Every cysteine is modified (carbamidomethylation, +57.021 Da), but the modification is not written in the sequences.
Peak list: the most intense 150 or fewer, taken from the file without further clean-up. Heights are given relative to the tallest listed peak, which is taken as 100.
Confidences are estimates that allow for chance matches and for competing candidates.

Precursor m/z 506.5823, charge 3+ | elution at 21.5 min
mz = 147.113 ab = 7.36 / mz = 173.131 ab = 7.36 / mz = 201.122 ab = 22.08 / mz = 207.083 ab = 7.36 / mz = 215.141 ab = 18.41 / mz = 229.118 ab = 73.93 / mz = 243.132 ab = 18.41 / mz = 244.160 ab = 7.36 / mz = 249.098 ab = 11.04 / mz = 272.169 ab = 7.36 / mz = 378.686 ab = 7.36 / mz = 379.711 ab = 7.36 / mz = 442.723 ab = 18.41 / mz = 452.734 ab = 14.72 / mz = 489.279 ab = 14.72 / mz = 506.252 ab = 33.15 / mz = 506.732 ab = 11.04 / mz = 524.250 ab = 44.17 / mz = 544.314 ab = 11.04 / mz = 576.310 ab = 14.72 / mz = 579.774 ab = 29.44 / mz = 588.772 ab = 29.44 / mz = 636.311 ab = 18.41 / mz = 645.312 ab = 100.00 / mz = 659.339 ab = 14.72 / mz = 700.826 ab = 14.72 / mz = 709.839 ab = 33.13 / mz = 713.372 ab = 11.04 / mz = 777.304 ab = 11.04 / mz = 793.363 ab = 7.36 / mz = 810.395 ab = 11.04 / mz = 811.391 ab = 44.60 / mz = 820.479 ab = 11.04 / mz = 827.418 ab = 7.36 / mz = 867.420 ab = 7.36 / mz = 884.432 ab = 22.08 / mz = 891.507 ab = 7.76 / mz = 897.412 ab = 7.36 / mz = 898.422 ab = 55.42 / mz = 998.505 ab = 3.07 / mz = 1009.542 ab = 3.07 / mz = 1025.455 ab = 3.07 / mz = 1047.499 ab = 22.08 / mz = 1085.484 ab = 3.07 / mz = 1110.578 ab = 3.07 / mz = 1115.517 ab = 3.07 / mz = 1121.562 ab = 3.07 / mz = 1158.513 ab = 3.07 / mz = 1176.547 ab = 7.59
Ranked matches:
1. VEIEYGNHSLSNR (99%)
Chemical formula: C64H100N20O23 | Mass error: -1.3 ppm | Bonds covered: 9 of 12 | Protein: UPF0613 protein PB24D3.06c isoform X1 (LOC101497232, A0A1S2YQJ6) | Position in protein: 311-323 | Order not shown by the fragments: L10-R13
Explained peaks: 489.279 -> y4 | 576.310 -> y5 | 713.372 -> y6 | 827.418 -> y7 | 884.432 -> y8 | 442.723 -> y8++ | 1047.499 -> y9 | 524.250 -> y9++ | 1176.547 -> y10 | 588.772 -> y10++ | 645.312 -> y11++ | 709.839 -> y12++ | 229.118 -> b2 | 810.395 -> y7-NH3 | 867.420 -> y8-NH3 | 1158.513 -> y10-H2O | 579.774 -> y10-H2O++ | 636.311 -> y11-H2O++ | 700.826 -> y12-H2O++ | 201.122 -> a2 | 215.141 -> internal EI-CO | 243.132 -> internal EI

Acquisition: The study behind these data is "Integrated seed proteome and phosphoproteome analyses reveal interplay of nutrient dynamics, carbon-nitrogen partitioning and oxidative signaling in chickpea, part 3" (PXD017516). Sample organism: Cicer arietinum. Phosphoproteome study of chickpea seeds across three sequential developmental phases (nutrient synthesis, accumulation and utilization), spanning the photoheterotrophic developing seed to mature and germinating seeds. TiO2-enriched phosphopeptides from each phase were analysed in triplicate. Proteins were proteolysed with trypsin. Tandem mass spectra were obtained on TripleTOF 6600.